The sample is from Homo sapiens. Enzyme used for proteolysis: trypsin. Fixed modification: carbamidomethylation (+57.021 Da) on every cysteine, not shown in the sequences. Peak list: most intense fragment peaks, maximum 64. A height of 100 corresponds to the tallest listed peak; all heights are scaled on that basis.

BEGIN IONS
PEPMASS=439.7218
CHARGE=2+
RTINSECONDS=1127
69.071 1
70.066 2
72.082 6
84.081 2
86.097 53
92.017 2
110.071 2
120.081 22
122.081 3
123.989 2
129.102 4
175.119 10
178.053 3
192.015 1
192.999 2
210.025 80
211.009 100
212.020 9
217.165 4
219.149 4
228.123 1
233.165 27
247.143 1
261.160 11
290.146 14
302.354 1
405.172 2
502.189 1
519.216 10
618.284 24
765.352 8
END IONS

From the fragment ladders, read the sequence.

Precursor neutral mass is 877.429 Da (m/z 439.7218, charge state 2+).

y ladder from the C-terminus, baseline water + proton = 19.018:
y1 175.119: +156.101 = R
y2 290.146: +115.027 = D
y3 405.172: +115.026 = D
y4 519.216: +114.044 = N
y5 618.284: +99.068 = V
y6 765.352: +147.068 = F
The gap from the last y ion to the whole peptide (MH+) is 113.08, which corresponds to L/I

The peptide comes out as IFVNDDR, calculated mass 877.429 Da. The masses do not tell L from I, so that choice is not read from the ladders.

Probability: 99%
Identified fragments:
86.097,Imm-L/I
233.165,a2
618.284,y5
120.081,Imm-F
290.146,y2
261.160,b2
175.119,y1
519.216,y4
765.352,y6
72.082,Imm-V
219.149,internal-FV-CO
405.172,y3
502.189,y4-NH3
247.143,internal-FV